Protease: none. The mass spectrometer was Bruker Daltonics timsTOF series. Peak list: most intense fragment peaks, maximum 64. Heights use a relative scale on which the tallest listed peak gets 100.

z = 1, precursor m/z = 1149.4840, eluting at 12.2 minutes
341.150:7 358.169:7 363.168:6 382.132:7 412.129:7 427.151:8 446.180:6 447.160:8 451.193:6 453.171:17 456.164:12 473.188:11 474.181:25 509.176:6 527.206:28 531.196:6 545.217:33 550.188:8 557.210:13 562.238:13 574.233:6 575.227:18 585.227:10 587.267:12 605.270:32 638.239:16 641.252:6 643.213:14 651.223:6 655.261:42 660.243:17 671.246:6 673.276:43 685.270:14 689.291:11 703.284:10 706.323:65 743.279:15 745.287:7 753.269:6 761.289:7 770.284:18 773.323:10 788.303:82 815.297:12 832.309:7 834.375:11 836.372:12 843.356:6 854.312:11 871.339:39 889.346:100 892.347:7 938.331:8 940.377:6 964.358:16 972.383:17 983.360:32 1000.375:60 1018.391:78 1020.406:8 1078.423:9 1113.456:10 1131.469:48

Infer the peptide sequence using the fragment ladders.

With m/z 1149.4840 and charge 1+, the precursor has a neutral mass of 1148.477 Da.

y series read C-terminus first; origin at water plus a proton (19.018):
y(n) 605.270: +586.252 = an unread stretch
y(n) 706.323: +101.053 = T
y(n) 834.375: +128.052 = Q
Last y ion to MH+: 315.11 = perhaps E + W (order unknown)

b ladder, read from the N-terminal end, beginning with a proton (1.007):
b(n) 545.217: +544.210 = an unread stretch
b(n) 673.276: +128.059 = Q
b(n) 788.303: +115.027 = D
b(n) 889.346: +101.043 = T
b(n) 1018.391: +129.045 = E
From: last b ion; to: whole peptide (MH+ - H2O); difference: 113.08 = L/I

These singly charged ions give only part of the sequence: {315.11}QTQDTEL. I and L are not distinguished.

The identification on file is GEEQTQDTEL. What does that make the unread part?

The gap of 315.11 is GEE, calculated 315.107.
Peptide mass: 1148.483 Da (calculated).

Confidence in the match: near certain, 99%
What each peak is: {"358.169": "int QTQ", "446.180": "int TQDT", "474.181": "int QDTE", "527.206": "b5-H2O", "545.217": "b5", "587.267": "y5-H2O", "605.270": "y5", "655.261": "b6-H2O", "673.276": "b6", "689.291": "y6-NH3", "706.323": "y6", "770.284": "b7-H2O", "788.303": "b7", "834.375": "y7", "871.339": "b8-H2O", "889.346": "b8", "1000.375": "b9-H2O", "1018.391": "b9", "1131.469": "p-H2O"}